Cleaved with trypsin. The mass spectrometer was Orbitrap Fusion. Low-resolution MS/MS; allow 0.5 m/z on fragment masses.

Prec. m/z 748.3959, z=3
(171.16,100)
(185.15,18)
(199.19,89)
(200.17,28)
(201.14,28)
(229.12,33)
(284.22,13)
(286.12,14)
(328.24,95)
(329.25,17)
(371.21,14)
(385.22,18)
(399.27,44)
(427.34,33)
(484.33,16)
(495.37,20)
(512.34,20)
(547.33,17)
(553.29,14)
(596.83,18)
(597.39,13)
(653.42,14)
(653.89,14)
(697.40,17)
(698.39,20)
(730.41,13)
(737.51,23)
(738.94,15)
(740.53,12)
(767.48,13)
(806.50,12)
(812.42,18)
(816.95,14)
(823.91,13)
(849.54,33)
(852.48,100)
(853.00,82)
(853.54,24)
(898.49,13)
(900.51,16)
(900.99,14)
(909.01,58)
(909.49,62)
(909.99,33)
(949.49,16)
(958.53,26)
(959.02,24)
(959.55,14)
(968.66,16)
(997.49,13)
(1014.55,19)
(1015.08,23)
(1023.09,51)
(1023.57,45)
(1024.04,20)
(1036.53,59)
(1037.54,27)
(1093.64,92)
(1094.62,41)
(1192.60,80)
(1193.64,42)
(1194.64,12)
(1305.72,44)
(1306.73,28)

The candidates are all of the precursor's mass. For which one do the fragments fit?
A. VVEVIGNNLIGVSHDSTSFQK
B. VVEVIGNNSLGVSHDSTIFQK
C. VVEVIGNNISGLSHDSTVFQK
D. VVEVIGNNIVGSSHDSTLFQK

The peptide is VVEVIGNNLIGVSHDSTSFQK (A). Per candidate, the matched b and y ions number 18 for A, 9 for B, 12 for C and 13 for D.

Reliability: 0.99
What each peak is:
| m/z | ion |
|---|---|
| 171.16 | a2 |
| 199.19 | b2 |
| 328.24 | b3 |
| 399.27 | a4 |
| 427.34 | b4 |
| 596.83 | y11²⁺ |
| 597.39 | b6 |
| 653.42 | y12²⁺ |
| 697.40 | y6 |
| 812.42 | y7 |
| 823.91 | y15²⁺ |
| 852.48 | y16²⁺ |
| 909.01 | y17²⁺ |
| 949.49 | y8 |
| 958.53 | y18²⁺ |
| 1023.09 | y19²⁺ |
| 1036.53 | y9 |
| 1037.54 | y9 13C |
| 1192.60 | y11 |
| 1193.64 | y11 13C |
| 1305.72 | y12 |
| 1306.73 | y12 13C |